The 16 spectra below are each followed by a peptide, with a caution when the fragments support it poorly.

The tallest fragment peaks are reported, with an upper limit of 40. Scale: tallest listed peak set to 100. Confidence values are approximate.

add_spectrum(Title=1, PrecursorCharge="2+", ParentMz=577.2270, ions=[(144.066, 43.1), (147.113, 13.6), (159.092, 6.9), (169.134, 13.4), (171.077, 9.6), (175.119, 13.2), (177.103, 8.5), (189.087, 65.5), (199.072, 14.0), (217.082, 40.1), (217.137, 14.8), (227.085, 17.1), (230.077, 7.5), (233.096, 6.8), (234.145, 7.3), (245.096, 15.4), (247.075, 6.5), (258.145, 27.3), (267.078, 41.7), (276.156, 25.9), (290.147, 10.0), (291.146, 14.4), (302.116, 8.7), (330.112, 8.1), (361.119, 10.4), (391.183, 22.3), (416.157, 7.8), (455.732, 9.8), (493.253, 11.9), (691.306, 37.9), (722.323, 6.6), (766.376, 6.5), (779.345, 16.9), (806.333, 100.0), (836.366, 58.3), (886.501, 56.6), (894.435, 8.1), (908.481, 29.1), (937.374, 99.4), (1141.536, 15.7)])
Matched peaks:
  147.113 y1 +K
  276.156 y2 +E
  391.183 y3 +D
  691.306 y5 +NW
  806.333 y6 +D
  937.374 y7 +M
  217.082 b2 +DT
  258.145 y2-H2O
  199.072 b2-H2O
  330.112 b3-H2O
  189.087 a2
  230.077 internal DN
  233.096 internal TM
  247.075 internal MD
  302.116 internal WD
  361.119 internal MDN
  416.157 internal DNW
  159.092 W immonium
Top hit: DTMDNWDEK
Match confidence: very strong, 99%
Monoisotopic mass: 1152.4394 Da; Precursor neutral mass: 1152.439 Da

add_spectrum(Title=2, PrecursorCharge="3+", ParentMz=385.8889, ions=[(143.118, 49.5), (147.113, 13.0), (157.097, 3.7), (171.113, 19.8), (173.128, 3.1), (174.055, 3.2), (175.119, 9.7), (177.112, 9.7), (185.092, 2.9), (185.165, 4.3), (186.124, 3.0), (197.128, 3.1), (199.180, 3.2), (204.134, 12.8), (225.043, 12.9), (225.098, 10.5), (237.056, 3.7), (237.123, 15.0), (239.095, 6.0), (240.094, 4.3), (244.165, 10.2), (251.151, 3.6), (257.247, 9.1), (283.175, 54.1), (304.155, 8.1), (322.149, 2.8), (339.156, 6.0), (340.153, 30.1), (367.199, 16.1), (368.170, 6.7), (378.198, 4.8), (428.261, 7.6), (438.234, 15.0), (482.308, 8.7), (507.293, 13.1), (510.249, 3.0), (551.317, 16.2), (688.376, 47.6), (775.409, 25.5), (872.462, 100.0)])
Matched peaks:
  147.113 y1 +K
  204.134 y2 +G
  367.199 y3 +Y
  438.234 y4 +A
  551.317 y5 +L
  688.376 y6 +H
  775.409 y7 +S
  872.462 y8 +P
  171.113 b2 +AV
  186.124 y2-H2O
  143.118 a2
  157.097 internal PS-CO
  185.092 internal PS
  225.098 internal SH
  251.151 internal HL
  322.149 internal PSH
Top hit: AVIPSHLAYGK
Match confidence: very strong, 99%
Monoisotopic mass: 1154.6448 Da; Precursor neutral mass: 1154.645 Da

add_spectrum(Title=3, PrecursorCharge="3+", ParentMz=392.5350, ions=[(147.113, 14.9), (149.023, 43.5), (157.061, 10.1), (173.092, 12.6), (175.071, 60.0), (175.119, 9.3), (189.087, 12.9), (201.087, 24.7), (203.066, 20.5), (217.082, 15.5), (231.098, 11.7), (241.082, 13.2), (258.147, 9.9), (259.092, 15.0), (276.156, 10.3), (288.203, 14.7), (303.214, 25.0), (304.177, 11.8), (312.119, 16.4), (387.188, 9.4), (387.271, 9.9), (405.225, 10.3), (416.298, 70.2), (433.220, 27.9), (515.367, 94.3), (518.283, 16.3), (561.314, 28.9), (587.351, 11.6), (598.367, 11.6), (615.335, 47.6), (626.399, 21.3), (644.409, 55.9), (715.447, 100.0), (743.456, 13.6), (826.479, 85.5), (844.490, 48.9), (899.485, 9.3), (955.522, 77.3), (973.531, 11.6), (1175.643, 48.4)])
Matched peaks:
  147.113 y1 +K
  303.214 y2 +R
  416.298 y3 +I
  515.367 y4 +V
  644.409 y5 +E
  715.447 y6 +A
  844.490 y7 +E
  973.531 y8 +E
  203.066 b2 +DS
  626.399 y5-H2O
  826.479 y7-H2O
  955.522 y8-H2O
  175.071 a2
  173.092 internal EA-CO
  189.087 internal SE-CO
  201.087 internal EA
  217.082 internal SE
  231.098 internal EE-CO
  241.082 internal EE-H2O
  259.092 internal EE
Top hit: DSEEAEVIRK
Match confidence: very strong, 99%
Monoisotopic mass: 1174.5830 Da; Precursor neutral mass: 1174.583 Da

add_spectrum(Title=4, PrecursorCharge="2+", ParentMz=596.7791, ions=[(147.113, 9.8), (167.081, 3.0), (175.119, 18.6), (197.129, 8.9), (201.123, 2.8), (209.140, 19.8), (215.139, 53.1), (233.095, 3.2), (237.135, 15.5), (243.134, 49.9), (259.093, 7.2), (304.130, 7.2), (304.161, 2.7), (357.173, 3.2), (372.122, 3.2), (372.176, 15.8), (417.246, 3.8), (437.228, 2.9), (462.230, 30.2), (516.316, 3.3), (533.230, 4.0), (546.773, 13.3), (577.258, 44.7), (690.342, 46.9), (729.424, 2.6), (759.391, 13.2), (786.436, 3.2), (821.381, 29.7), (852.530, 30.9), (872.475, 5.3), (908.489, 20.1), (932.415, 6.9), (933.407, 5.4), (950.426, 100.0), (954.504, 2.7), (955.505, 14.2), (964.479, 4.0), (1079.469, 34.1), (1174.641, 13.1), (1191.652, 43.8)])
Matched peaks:
  175.119 y1 +R
  304.161 y2 +E
  462.230 y4 +SA
  577.258 y5 +D
  690.342 y6 +L
  821.381 y7 +M
  950.426 y8 +E
  1079.469 y9 +E
  243.134 b2 +IE
  372.176 b3 +E
  932.415 y8-H2O
  933.407 y8-NH3
  215.139 a2
  259.093 internal EE
Top hit: IEEMLDSAER
Match confidence: very strong, 99%
Monoisotopic mass: 1191.5442 Da; Precursor neutral mass: 1191.544 Da

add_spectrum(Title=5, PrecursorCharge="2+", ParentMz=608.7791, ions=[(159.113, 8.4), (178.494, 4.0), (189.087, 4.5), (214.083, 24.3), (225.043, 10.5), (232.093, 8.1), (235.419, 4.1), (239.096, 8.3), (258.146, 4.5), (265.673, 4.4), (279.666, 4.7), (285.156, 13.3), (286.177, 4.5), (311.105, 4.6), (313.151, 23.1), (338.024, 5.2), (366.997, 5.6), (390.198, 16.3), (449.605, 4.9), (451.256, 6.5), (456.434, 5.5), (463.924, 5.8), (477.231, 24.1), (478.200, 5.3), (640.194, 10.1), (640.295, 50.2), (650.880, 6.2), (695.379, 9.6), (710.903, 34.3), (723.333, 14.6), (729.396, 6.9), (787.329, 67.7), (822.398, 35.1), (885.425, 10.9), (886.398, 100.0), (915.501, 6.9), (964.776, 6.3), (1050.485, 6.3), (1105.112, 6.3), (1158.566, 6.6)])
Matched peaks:
  390.198 y3 +NEK
  477.231 y4 +S
  640.295 y5 +Y
  787.329 y6 +M[Oxidation]
  886.398 y7 +V
  232.093 b3 +GSS
  258.146 y2-H2O
  723.333 y6-CH4SO
  822.398 y7-CH4SO
  214.083 b3-H2O
  313.151 b4-H2O
  286.177 internal SVV
  311.105 internal M[Oxidation]Y
Top hit: GSSVVM[Oxidation]YSNEK
Match confidence: very strong, 99%
Monoisotopic mass: 1215.5442 Da; Precursor neutral mass: 1215.544 Da

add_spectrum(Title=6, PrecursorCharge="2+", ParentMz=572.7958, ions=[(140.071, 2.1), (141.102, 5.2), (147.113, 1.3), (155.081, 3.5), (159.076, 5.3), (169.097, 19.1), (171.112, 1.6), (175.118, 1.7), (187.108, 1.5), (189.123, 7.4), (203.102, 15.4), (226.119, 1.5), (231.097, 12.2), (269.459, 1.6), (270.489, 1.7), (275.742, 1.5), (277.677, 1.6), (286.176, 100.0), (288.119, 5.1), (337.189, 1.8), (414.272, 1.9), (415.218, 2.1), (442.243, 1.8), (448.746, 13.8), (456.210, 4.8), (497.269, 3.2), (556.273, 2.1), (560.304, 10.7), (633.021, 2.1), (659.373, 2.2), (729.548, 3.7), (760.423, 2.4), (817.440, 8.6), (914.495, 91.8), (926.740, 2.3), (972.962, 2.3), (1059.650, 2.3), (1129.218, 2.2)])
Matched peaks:
  147.113 y1 +K
  560.304 y6
  659.373 y7 +V
  760.423 y8 +T
  817.440 y9 +G
  914.495 y10 +P
  231.097 b2 +TE
  448.746 y10-H2O 2+
  203.102 a2
  155.081 internal PG
  159.076 internal GT
  171.112 internal VA
  497.269 internal PGTVAA
Top hit: TEPGTVAAAAEK
Match confidence: very strong, 99%
Monoisotopic mass: 1143.5772 Da; Precursor neutral mass: 1143.577 Da

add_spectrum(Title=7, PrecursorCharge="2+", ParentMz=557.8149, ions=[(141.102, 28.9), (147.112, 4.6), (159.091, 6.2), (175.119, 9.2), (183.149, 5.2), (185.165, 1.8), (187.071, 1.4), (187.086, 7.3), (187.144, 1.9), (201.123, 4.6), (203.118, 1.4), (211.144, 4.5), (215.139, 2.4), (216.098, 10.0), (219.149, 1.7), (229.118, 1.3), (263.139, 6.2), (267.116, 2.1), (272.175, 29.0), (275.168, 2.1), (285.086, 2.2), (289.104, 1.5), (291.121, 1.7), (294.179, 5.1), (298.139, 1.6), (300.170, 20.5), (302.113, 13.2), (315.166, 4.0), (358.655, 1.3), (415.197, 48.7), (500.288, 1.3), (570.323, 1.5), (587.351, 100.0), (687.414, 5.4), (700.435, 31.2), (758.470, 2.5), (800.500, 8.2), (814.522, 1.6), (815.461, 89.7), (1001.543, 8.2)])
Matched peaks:
  175.119 y1 +R
  587.351 y5
  294.179 y5 2+
  700.435 y6 +I
  815.461 y7 +D
  1001.543 y8 +W
  300.170 b2 +LW
  415.197 b3 +D
  570.323 y5-NH3
  272.175 a2
  183.149 internal IP-CO
  187.144 internal LT-CO
  201.123 internal DI-CO
  211.144 internal IP
  215.139 internal LT
  229.118 internal DI
  302.113 internal WD
  159.091 W immonium
Top hit: LWDIPLTTR
Match confidence: very strong, 99%
Monoisotopic mass: 1113.6182 Da; Precursor neutral mass: 1113.615 Da

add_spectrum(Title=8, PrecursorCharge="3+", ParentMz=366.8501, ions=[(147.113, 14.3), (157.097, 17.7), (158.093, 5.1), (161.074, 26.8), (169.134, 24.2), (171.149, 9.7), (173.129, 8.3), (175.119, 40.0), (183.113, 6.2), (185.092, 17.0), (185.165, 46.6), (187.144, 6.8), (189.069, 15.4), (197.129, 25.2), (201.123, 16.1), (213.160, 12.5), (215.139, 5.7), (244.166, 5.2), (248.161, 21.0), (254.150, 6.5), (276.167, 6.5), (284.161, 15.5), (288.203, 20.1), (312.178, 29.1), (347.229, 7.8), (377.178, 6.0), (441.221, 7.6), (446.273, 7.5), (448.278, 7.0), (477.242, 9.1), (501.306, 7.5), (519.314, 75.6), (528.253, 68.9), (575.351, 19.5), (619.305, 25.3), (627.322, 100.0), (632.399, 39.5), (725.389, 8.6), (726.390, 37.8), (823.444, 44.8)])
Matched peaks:
  175.119 y1 +R
  312.178 y2 +H
  441.221 y3 +E
  528.253 y4 +S
  627.322 y5 +V
  726.390 y6 +V
  823.444 y7 +P
  189.069 b2 +GM
  158.093 y1-NH3
  161.074 a2
  157.097 internal SP-CO
  169.134 internal PV-CO
  185.092 internal SP
  197.129 internal PV
  284.161 internal SPV
Top hit: GMSPVVSEHR
Match confidence: very strong, 99%
Monoisotopic mass: 1097.5288 Da; Precursor neutral mass: 1097.528 Da

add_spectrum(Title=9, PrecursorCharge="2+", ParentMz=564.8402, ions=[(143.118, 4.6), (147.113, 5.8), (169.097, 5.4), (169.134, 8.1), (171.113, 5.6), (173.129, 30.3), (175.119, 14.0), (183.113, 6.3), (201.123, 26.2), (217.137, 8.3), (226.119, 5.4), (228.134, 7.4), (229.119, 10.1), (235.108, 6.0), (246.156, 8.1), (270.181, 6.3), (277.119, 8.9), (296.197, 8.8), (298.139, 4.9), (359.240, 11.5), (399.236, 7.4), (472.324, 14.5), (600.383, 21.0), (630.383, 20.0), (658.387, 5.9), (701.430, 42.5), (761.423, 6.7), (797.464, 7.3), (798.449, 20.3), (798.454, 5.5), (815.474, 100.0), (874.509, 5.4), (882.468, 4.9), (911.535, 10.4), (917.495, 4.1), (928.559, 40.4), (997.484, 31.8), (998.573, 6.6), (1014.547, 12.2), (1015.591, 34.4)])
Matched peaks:
  175.119 y1 +R
  246.156 y2 +A
  359.240 y3 +L
  472.324 y4 +L
  600.383 y5 +Q
  701.430 y6 +T
  815.474 y7 +N
  928.559 y8 +I
  1015.591 y9 +S
  201.123 b2 +LS
  797.464 y7-H2O
  798.449 y7-NH3
  399.236 y7-H2O 2+
  911.535 y8-NH3
  998.573 y9-NH3
  183.113 b2-H2O
  296.197 b3-H2O
  173.129 a2
  228.134 internal IN
Top hit: LSINTQLLAR
Match confidence: very strong, 99%
Monoisotopic mass: 1127.6663 Da; Precursor neutral mass: 1127.666 Da

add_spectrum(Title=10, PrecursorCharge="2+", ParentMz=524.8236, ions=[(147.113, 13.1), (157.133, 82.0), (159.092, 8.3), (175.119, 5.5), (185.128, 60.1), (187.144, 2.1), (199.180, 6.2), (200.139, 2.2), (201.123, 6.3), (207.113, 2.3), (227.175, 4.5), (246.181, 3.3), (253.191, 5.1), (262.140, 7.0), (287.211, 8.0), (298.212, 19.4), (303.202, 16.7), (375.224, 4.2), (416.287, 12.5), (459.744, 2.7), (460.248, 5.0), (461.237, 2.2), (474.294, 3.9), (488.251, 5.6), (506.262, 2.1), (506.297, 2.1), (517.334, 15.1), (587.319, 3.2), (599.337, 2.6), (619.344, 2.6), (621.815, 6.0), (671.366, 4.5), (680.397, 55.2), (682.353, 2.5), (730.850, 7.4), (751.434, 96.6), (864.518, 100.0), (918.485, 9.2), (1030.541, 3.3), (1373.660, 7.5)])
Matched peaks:
  175.119 y1 +R
  864.518 y6
  185.128 b2 +AI
  157.133 a2
Top hit: AIRTRYLR
Match confidence: weak, 45%
Precursor neutral mass: 1047.633 Da

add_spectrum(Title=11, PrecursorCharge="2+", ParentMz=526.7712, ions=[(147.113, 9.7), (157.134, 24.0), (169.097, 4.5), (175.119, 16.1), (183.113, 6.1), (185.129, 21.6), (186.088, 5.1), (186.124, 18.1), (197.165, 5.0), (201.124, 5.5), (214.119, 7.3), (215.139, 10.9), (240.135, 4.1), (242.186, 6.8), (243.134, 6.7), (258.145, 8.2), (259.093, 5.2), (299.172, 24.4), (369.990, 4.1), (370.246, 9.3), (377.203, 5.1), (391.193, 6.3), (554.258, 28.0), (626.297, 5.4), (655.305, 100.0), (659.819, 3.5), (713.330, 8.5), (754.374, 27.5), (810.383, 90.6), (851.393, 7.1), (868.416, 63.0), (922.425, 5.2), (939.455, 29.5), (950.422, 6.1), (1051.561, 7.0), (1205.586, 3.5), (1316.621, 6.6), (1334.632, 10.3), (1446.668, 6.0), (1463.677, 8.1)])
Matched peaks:
  175.119 y1 +R
  391.193 y3 +TD
  554.258 y4 +Y
  655.305 y5 +T
  754.374 y6 +V
  868.416 y7 +N
  939.455 y8 +A
  185.129 b2 +LA
  299.172 b3 +N
  851.393 y7-NH3
  922.425 y8-NH3
  157.134 a2
  183.113 internal VT-H2O
  186.088 internal AN
  186.124 internal NV-CO
  201.124 internal VT
  214.119 internal NV
Top hit: LANVTYTDR
Match confidence: very strong, 99%
Monoisotopic mass: 1051.5298 Da; Precursor neutral mass: 1051.528 Da

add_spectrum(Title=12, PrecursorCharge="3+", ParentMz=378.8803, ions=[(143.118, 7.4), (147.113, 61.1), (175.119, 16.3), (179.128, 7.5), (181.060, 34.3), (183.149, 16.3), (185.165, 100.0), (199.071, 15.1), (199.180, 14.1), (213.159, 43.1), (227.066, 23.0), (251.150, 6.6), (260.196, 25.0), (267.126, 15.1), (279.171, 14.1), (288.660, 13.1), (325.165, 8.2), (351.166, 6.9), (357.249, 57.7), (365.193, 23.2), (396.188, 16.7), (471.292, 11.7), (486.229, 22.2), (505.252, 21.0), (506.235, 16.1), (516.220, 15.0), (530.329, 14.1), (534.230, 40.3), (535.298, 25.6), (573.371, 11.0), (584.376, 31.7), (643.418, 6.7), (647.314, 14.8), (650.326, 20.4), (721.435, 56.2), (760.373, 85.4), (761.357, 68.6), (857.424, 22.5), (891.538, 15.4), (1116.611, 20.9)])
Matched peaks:
  147.113 y1 +K
  260.196 y2 +L
  357.249 y3 +P
  179.128 y3 2+
  471.292 y4 +N
  584.376 y5 +L
  721.435 y6 +H
  891.538 y8 +GL
  227.066 b2-NH3
  396.188 b4-H2O
  534.230 b5-NH3
  267.126 b5-H2O 2+
  647.314 b6-NH3
  760.373 b7-H2O
  761.357 b7-NH3
  857.424 b8-H2O
  251.150 internal LH
  365.193 internal HLN
Top hit: QDGLHLNPLK
Match confidence: very strong, 99%
Monoisotopic mass: 1133.6193 Da; Precursor neutral mass: 1133.619 Da

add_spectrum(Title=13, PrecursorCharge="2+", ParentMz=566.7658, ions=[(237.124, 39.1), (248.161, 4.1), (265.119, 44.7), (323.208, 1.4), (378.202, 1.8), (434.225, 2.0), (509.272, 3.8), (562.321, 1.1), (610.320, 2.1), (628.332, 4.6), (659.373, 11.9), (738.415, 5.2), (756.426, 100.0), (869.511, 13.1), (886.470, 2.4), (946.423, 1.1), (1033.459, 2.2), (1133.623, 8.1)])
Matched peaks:
  946.423 y9
  1033.459 y10 +S
Top hit: VSGDGAQDLDR
Match confidence: weak, 60%
Precursor neutral mass: 1131.517 Da

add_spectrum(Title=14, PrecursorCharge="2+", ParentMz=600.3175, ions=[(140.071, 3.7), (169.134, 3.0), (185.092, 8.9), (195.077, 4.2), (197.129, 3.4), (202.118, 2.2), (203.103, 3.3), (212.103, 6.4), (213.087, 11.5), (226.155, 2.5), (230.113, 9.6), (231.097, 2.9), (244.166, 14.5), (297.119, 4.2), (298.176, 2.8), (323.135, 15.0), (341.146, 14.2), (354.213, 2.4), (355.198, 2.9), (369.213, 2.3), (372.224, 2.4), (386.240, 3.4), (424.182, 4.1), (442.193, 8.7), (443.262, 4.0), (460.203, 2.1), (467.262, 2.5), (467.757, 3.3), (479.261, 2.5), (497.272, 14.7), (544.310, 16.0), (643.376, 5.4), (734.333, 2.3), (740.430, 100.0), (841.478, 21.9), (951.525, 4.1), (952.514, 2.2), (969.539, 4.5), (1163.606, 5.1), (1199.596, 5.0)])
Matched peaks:
  244.166 y2 +PK
  372.224 y3 +Q
  443.262 y4 +A
  544.310 y5 +T
  643.376 y6 +V
  740.430 y7 +P
  841.478 y8 +T
  969.539 y9 +Q
  231.097 b2 +ET
  460.203 b4 +QT
  226.155 y2-H2O
  354.213 y3-H2O
  355.198 y3-NH3
  951.525 y9-H2O
  952.514 y9-NH3
  213.087 b2-H2O
  341.146 b3-H2O
  442.193 b4-H2O
  203.103 a2
  169.134 internal PV-CO
  197.129 internal PV
  202.118 internal TQ-CO
  212.103 internal TQ-H2O
  230.113 internal TQ
  298.176 internal TPV
  369.213 internal PVTA
  497.272 internal PVTAQ
Top hit: ETQTPVTAQPK
Match confidence: very strong, 99%
Monoisotopic mass: 1198.6194 Da; Precursor neutral mass: 1198.620 Da

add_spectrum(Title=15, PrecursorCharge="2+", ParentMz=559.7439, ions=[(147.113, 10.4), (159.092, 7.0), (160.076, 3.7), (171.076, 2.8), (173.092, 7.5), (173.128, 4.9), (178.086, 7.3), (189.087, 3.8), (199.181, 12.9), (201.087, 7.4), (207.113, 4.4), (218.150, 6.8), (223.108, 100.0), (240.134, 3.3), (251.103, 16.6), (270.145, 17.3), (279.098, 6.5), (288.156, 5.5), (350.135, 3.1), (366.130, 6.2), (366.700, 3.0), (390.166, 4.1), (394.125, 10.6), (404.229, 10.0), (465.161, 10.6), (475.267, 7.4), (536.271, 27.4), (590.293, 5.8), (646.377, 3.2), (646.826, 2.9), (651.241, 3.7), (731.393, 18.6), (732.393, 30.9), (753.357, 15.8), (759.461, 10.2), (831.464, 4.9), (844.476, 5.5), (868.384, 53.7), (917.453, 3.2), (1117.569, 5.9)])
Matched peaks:
  147.113 y1 +K
  218.150 y2 +A
  404.229 y3 +W
  475.267 y4 +A
  590.293 y5 +D
  753.357 y6 +Y
  868.384 y7 +D
  251.103 b2 +SY
  366.130 b3 +D
  223.108 a2
  279.098 internal YD
  350.135 internal YDA
  394.125 internal DYD
  465.161 internal DYDA
  159.092 W immonium
Top hit: SYDYDAWAK
Match confidence: very strong, 99%
Monoisotopic mass: 1117.4716 Da; Precursor neutral mass: 1117.473 Da

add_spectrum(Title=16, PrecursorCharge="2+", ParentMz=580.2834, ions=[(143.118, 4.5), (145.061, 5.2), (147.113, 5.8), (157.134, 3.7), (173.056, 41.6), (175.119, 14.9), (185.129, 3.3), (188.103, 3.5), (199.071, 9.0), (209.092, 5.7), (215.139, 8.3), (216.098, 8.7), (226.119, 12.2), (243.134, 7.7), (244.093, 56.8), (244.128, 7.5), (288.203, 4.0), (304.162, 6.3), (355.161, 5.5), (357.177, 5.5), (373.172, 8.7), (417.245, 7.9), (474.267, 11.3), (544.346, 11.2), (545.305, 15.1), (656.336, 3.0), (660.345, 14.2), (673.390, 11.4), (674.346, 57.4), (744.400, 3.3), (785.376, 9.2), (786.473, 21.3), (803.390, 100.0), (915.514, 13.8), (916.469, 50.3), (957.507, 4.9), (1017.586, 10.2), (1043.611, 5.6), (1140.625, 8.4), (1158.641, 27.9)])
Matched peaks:
  175.119 y1 +R
  304.162 y2 +E
  417.245 y3 +I
  545.305 y4 +Q
  674.346 y5 +E
  803.390 y6 +E
  916.469 y7 +L
  173.056 b2 +DG
  244.093 b3 +A
  357.177 b4 +L
  656.336 y5-H2O
  785.376 y6-H2O
  145.061 a2
  216.098 a3
  157.134 internal AL-CO
  185.129 internal AL
  215.139 internal LE-CO
  243.134 internal LE
Top hit: DGALEEQIER
Match confidence: very strong, 99%
Monoisotopic mass: 1158.5517 Da; Precursor neutral mass: 1158.552 Da

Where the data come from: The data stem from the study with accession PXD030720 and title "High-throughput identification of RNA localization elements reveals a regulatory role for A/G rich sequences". Biological source: Mus musculus. Digestion protease: trypsin. The measurements were made on Q Exactive HF. Note that fragments of known charge are reported as if singly charged.